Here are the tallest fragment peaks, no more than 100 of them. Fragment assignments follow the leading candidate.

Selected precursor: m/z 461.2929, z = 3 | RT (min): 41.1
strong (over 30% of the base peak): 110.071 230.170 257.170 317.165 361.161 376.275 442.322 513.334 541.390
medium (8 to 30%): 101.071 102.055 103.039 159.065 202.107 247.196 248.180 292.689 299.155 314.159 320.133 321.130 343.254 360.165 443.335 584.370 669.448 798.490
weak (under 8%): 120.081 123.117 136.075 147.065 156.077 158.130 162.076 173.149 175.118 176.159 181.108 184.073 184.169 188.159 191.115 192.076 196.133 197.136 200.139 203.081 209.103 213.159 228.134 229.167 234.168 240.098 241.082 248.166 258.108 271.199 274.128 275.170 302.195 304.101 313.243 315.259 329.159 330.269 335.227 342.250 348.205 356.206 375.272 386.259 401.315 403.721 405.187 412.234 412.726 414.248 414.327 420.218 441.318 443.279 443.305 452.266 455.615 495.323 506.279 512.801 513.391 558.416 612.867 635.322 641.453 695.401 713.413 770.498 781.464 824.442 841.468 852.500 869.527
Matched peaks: y(1) (376.275) | y(2) (513.334) | y(2)(2+) (257.170) | y(3) (584.370) | y(3)(2+) (292.689) | y(4) (713.413) | y(5) (841.468) | b(1) (343.254) | b(2) (442.322) | b(3) (541.390) | b(4) (669.448) | b(5) (798.490) | b(6) (869.527) | y(2)-18 (495.323) | y(4)-18 (695.401) | y(4)-18(2+) (348.205) | y(5)-17 (824.442) | y(5)-18(2+) (412.234) | y(5)-17(2+) (412.726) | b(5)-17 (781.464) | b(6)-17 (852.500) | a(1) (315.259) | a(2) (414.327) | a(3) (513.391) | a(4) (641.453) | a(5) (770.498) | precursor-17(3+) (455.615) | internal-AH-28 (181.108) | internal-VQ-28 (200.139) | internal-AH (209.103) | internal-VQ (228.134) | internal-QE-18 (240.098) | internal-QE (258.108) | Imm-Q (101.071) | Imm-E (102.055) | Imm-H (110.071) | intact tag (230.170)
Match: [+229.1629]-IVVQEAHK[+229.1629]
Conf.: 99%
Other possibilities: nothing close
Elemental formula: C57[13C]8H110N14[15N]2O16; Calculated mass: 1380.8495 Da; Mass error: +5.3 ppm; Matched intensity: 52%; Cleavages seen: 7 of 7; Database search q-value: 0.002; Protein match: Rhoptry neck protein 3 (PF3D7_1252100, Q8I4R5); Species: Plasmodium falciparum; Observed mass: 1380.857 Da; Residues whose order the peaks leave open: none

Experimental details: Sampled organism(s): Plasmodium falciparum. The sample: material: schizont-infected erythrocytes; genotype: PfAIP-2xFKBP-GFP with mCherry-FRB-BirA* ligase; extract: streptavidin enrichment of biotinylated proteins; method: TMT labelling, nanoLC-MS/MS Q Exactive Plus, positive DDA; mixed samples: rapalog-treated and untreated. Enzyme: trypsin.